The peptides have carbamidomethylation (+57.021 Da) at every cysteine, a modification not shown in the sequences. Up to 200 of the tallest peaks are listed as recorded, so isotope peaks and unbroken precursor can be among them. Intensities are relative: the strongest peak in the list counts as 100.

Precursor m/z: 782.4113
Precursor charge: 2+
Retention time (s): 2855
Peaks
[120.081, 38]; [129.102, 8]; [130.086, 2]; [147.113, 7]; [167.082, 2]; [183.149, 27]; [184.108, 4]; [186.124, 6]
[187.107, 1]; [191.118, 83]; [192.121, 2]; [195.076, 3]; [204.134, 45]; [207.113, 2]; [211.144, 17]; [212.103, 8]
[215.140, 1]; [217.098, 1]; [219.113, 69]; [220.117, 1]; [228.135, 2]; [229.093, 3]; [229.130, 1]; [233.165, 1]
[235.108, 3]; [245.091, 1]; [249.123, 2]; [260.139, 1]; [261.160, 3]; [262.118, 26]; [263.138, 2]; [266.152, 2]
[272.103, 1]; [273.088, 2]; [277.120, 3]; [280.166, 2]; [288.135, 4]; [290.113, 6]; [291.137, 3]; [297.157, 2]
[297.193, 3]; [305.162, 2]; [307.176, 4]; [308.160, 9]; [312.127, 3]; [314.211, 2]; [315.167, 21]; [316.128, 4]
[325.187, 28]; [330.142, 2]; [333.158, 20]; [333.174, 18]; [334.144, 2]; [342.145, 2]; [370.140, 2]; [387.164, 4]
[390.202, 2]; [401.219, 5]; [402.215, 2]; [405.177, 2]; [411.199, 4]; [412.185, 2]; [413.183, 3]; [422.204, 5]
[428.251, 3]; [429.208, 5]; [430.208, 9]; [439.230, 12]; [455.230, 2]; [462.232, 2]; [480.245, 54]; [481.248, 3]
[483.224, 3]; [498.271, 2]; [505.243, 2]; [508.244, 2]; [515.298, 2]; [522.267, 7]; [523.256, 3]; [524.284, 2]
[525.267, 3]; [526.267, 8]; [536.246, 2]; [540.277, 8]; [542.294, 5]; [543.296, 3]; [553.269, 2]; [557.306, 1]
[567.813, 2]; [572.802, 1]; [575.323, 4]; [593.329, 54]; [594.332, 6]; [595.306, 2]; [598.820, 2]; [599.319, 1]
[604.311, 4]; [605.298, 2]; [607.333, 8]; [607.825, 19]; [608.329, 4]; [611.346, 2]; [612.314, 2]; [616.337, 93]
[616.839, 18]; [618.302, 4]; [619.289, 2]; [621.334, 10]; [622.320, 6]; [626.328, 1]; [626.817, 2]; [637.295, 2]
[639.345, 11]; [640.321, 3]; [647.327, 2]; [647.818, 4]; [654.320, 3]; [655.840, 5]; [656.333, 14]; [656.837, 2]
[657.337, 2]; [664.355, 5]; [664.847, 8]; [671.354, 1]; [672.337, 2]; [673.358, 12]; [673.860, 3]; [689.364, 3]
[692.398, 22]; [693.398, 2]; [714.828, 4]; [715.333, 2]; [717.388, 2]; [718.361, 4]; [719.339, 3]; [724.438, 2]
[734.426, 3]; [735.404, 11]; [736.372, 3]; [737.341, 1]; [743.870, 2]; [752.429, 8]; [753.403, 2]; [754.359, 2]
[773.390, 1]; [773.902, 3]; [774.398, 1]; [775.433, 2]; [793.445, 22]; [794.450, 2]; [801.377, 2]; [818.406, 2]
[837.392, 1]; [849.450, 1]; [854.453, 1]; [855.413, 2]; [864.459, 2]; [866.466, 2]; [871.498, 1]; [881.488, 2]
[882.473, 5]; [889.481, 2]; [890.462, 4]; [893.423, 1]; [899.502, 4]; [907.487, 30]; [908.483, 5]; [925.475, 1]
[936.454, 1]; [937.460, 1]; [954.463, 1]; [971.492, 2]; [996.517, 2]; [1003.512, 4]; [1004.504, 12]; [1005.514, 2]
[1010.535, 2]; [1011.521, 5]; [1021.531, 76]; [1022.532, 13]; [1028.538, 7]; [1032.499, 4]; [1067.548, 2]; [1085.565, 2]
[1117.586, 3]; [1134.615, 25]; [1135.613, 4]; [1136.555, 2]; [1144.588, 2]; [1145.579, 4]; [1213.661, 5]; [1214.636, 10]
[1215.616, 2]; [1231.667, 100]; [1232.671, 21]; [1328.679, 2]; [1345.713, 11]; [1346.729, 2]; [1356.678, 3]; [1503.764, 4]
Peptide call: AFNPLNNTVLFEGK
How sure: 0.99
PTMs: none | Molecular formula: C72H110N18O21 | Calculated monoisotopic mass: 1562.8093 Da | Bond coverage: 12 of 13 | Neutral mass: 1562.808 Da
Matched peaks:
| m/z | ion |
|---|---|
| 120.081 | immonium F |
| 129.102 | y1-H2O |
| 130.086 | y1-NH3 |
| 147.113 | y1 |
| 183.149 | internal PL-CO |
| 184.108 | internal NP-CO |
| 186.124 | y2-H2O |
| 187.107 | y2-NH3 |
| 191.118 | a2 |
| 192.121 | a2 isotope |
| 204.134 | y2 |
| 211.144 | internal PL |
| 212.103 | internal NP |
| 219.113 | b2 |
| 220.117 | b2 isotope |
| 228.135 | internal LN |
| 229.093 | internal NN |
| 233.165 | internal LF-CO |
| 249.123 | internal FE-CO |
| 261.160 | internal LF |
| 262.118 | internal FN |
| 277.120 | internal FE |
| 305.162 | a3 |
| 315.167 | y3-H2O |
| 316.128 | b3-NH3 |
| 325.187 | internal NPL |
| 330.142 | internal NNT |
| 333.158 | b3 |
| 333.174 | y3 |
| 390.202 | internal LFE |
| 402.215 | a4 |
| 413.183 | b4-NH3 |
| 428.251 | internal NTVL |
| 429.208 | internal NNTV |
| 430.208 | b4 |
| 439.230 | internal NPLN |
| 462.232 | y4-H2O |
| 480.245 | y4 |
| 481.248 | y4 isotope |
| 526.267 | b5-NH3 |
| 540.277 | internal PLNNT |
| 567.813 | y10 2+ |
| 575.323 | y5-H2O |
| 593.329 | y5 |
| 594.332 | y5 isotope |
| 607.333 | y11-H2O 2+ |
| 607.825 | y11-NH3 2+ |
| 608.329 | y11-NH3 2+ isotope |
| 616.337 | y11 2+ |
| 616.839 | y11 2+ isotope |
| 639.345 | internal PLNNTV |
| 664.355 | y12-H2O 2+ |
| 664.847 | y12-NH3 2+ |
| 673.358 | y12 2+ |
| 673.860 | y12 2+ isotope |
| 692.398 | y6 |
| 693.398 | y6 isotope |
| 754.359 | b7-NH3 |
| 773.902 | parent-NH3 2+ |
| 774.398 | parent-NH3 2+ isotope |
| 775.433 | y7-H2O |
| 793.445 | y7 |
| 794.450 | y7 isotope |
| 889.481 | y8-H2O |
| 890.462 | y8-NH3 |
| 907.487 | y8 |
| 908.483 | y8 isotope |
| 954.463 | b9-NH3 |
| 971.492 | b9 |
| 1003.512 | y9-H2O |
| 1004.504 | y9-NH3 |
| 1005.514 | y9-NH3 isotope |
| 1021.531 | y9 |
| 1022.532 | y9 isotope |
| 1067.548 | b10-NH3 |
| 1117.586 | y10-NH3 |
| 1134.615 | y10 |
| 1135.613 | y10 isotope |
| 1213.661 | y11-H2O |
| 1328.679 | y12-NH3 |
| 1345.713 | y12 |

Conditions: Recorded for this sample: run type: standard. Fragmentation mode: HCD. The sample consists of synthetic peptides.